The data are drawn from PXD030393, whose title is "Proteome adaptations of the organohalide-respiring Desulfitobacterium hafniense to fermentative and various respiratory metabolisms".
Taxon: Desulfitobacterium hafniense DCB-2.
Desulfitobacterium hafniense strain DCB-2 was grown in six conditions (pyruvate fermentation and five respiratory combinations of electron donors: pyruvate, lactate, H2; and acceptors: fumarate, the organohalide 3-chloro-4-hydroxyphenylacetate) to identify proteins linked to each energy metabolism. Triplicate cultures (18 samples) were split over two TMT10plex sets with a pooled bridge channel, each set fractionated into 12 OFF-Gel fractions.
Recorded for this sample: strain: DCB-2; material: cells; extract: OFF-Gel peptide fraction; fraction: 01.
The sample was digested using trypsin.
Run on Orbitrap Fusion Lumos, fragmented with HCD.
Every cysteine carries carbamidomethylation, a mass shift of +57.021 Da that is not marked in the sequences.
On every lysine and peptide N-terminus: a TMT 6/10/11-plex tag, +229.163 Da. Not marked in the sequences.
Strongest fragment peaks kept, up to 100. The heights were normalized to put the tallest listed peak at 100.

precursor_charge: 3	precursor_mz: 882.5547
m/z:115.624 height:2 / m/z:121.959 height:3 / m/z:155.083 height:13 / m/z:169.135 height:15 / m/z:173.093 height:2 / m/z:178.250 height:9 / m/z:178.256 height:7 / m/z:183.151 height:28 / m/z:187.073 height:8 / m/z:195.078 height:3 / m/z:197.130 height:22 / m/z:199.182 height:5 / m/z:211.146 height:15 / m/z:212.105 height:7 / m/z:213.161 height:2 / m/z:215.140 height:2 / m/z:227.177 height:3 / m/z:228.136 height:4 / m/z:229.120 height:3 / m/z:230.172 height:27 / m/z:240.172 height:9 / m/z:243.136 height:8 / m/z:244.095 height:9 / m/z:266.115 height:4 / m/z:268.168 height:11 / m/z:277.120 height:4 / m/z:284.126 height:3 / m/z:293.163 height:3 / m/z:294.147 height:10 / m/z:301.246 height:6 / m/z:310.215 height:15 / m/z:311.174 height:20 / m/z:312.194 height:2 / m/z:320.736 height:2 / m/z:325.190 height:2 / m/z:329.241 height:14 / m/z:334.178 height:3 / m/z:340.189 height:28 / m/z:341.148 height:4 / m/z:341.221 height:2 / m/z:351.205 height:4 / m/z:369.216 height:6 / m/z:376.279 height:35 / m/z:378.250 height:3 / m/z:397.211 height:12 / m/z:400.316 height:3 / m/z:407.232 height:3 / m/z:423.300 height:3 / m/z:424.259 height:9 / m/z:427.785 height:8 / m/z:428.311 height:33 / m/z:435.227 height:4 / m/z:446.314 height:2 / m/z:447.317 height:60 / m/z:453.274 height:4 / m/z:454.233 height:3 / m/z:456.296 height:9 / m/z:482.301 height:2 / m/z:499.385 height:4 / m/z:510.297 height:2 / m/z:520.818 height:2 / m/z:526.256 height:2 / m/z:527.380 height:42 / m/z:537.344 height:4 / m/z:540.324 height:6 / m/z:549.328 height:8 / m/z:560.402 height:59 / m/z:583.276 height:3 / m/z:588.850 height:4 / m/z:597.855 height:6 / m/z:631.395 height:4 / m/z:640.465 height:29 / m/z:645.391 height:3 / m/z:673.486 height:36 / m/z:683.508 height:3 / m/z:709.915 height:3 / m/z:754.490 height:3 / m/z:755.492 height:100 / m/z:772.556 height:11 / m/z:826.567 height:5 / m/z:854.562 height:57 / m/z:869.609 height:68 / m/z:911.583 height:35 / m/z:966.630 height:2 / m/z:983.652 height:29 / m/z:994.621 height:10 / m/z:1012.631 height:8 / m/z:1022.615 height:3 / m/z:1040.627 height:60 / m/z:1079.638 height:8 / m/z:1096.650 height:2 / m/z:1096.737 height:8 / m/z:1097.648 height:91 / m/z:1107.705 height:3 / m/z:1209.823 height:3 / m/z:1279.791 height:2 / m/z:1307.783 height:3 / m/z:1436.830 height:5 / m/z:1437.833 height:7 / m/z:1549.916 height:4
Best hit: VVVIDVGEGPLELINPVIIAK
Probability correct: 50%
Next best: VVVIDVGEGPIELINPVIIAK (confidence 50%)
These differ only by I and L, which have the same mass.
Neutral mass: 2644.642 Da
Peaks accounted for (first sequence): b5 (755.49) | b9 (1097.65) | y6 (869.61) | b8 (1040.63) | y2 (447.32) | y3 (560.40) | b6 (854.56) | b3 (527.38) | y4 (673.49) | y1 (376.28) | b7 (911.58) | b2 (428.31) | y7 (983.65) | b4 (640.47) | internal PL-CO (183.15) | internal PLE (340.19) | intact tag (230.17) | internal PV (197.13) | internal NPV (311.17) | internal PV-CO (169.14) | internal PL (211.15) | internal PVI (310.22) | b1 (329.24) | internal GP (155.08) | internal EGPL (397.21) | internal GPL (268.17) | y5 (772.56) | internal GEG (244.10) | internal INPV (424.26) | y8 (1096.74) | b9-H2O (1079.64) | a8 (1012.63) | internal GE (187.07) | internal LE (243.14) | internal NP (212.11) | b12 13C (1437.83) | a1 (301.25) | internal LI-CO (199.18) | b12 (1436.83) | a6 (826.57) | a3 (499.39) | internal GEGP (341.15) | internal PLEL (453.27) | b13 (1549.92) | internal IN (228.14) | internal EGP-H2O (266.12) | b11 (1307.78) | internal EGP (284.13) | internal PVII (423.30) | a2 (400.32) | b8-H2O (1022.62) | internal LI (227.18) | internal ID (229.12) | y9 (1209.82) | y7-NH3 (966.63) | internal LE-CO (215.14) | internal VI (213.16) | internal INP (325.19) | a11 (1279.79) | internal LIN (341.22)